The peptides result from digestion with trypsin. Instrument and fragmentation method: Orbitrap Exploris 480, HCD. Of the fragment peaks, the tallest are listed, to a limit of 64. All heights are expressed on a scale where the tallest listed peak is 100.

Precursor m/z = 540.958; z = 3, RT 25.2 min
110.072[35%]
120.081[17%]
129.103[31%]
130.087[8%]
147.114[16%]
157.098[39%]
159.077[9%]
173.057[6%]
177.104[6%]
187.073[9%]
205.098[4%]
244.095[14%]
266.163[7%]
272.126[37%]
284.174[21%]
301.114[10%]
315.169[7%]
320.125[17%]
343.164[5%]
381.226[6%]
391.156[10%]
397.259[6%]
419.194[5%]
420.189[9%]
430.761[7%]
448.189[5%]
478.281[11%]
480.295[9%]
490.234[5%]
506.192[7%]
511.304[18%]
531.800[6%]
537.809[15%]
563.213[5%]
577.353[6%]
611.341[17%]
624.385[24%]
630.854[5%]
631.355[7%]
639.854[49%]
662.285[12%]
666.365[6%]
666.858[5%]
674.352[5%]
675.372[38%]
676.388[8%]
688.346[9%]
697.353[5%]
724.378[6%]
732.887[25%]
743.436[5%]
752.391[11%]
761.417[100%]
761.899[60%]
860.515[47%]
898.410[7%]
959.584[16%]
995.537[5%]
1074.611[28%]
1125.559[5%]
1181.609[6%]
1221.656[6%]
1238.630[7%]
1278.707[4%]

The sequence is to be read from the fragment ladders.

The precursor at m/z 540.958 with charge 3+ has a neutral mass of 1619.852 Da.

The y series is read from the C-terminus and starts from water plus a proton (19.018):
y1 147.114: +128.096 = K
y2 284.174: +137.060 = H
y3 397.259: +113.085 = L/I
y4 511.304: +114.045 = N
y5 624.385: +113.081 = L/I
y7 860.515: +236.130 = a gap that fits H + V (order open)
y8 959.584: +99.069 = V
y9 1074.611: +115.027 = D
y11 1278.707: +204.096 = a gap that fits F + G (order open)
Gap between the last y ion and the whole peptide (MH+): 342.15 = a stretch of undetermined residues

b series, read from the N-terminus, beginning at a proton (1.007):
b ion 157.098: +156.091 = a gap that fits R, or G + V (order open)
b ion 272.126: +115.028 = D
b ion 343.164: +71.038 = A
b ion 662.285: +319.121 = a stretch of undetermined residues

Partial sequence: (156.091 Da)DA(204.096 Da)DV(236.130 Da)LNLHK. L is written for L/I.

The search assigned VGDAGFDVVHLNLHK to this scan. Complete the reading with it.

VG weighs 156.090, for the gap of 156.091.
GF weighs 204.090, for the gap of 204.096.
VH weighs 236.127, for the gap of 236.130.
The whole peptide comes to 1619.842 Da, against 1619.852 measured.

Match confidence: almost certain
Assignments:
110.072	immonium H
120.081	immonium F
129.103	a2
130.087	y1-NH3
147.114	y1
157.098	b2
159.077	internal DA-CO
173.057	internal GD
177.104	internal GF-CO
187.073	internal DA
205.098	internal GF
244.095	internal GDA
266.163	y2-H2O
272.126	b3
284.174	y2
301.114	internal GDAG
315.169	a4
320.125	internal GFD
343.164	b4
381.226	y6++
397.259	y3
419.194	internal GFDV
430.761	y7++
478.281	internal HLNL
480.295	y8++
490.234	b10-H2O++
511.304	y4
537.809	y9++
611.341	y10++
624.385	y5
630.854	y11-H2O++
631.355	y11-H2O++ 13C
639.854	y11++
662.285	b7
666.365	y12-H2O++
666.858	y12-NH3++
675.372	y12++
724.378	y13-NH3++
732.887	y13++
752.391	y14-H2O++
860.515	y7
959.584	y8
1074.611	y9
1278.707	y11